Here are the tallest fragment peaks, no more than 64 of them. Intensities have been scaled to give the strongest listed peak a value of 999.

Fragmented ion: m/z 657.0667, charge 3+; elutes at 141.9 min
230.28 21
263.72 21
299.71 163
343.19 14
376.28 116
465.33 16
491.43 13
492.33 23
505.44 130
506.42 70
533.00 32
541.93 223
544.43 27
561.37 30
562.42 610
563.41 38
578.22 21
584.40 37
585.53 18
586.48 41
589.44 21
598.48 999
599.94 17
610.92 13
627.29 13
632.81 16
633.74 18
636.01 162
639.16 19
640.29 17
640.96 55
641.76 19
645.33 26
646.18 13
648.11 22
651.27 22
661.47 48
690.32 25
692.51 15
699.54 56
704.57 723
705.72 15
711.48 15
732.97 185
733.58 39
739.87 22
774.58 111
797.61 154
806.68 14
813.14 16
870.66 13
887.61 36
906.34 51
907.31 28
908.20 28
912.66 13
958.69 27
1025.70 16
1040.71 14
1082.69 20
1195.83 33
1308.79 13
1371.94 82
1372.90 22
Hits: {"(tmt)-RPN(deam)GVSAVALLVGEK(tmt)": 0.90}
Mods: a TMT 6/10/11-plex tag on the N-terminus, deamidation on N3 and a TMT 6/10/11-plex tag on K15
Formula: C82[13C]8H155N21[15N]2O25
Calculated monoisotopic mass: 1968.1774 Da
Explained intensity: 77%
Bond coverage: 8 of 14
Source protein: Splicing factor C9orf78 (C9orf78, Q9NZ63)
Protein positions: 43-57
Measured neutral mass: 1968.178 Da
Order taken from the database: R1-N3, G4-V8
Peak identities: y1 = 376.28, y2 = 505.44, y3 = 562.42, y4 = 661.47, y5 = 774.58, y6 = 887.61, y7 = 958.69, y12 = 1371.94, b3²⁺ = 299.71, b9 = 1082.69, b9²⁺ = 541.93, b10 = 1195.83, b12²⁺ = 704.57, b13²⁺ = 732.97, b14²⁺ = 797.61, y3-H2O = 544.43, b9-H2O²⁺ = 533.00, b10-H2O²⁺ = 589.44, b10²⁺ or b3 = 598.48, precursor-H2O³⁺ = 651.27, y3 13C = 563.41, y12 13C = 1372.90

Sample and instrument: The analysed material came from Homo sapiens. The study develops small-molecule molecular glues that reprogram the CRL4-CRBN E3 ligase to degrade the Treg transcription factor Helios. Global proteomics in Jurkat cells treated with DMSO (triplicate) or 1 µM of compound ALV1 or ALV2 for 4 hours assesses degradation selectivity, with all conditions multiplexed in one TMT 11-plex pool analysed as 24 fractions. The protease here was trypsin. Mass spectrometer Orbitrap Fusion Lumos, fragmentation CID. The fragment scans are low resolution (about ±0.5 m/z).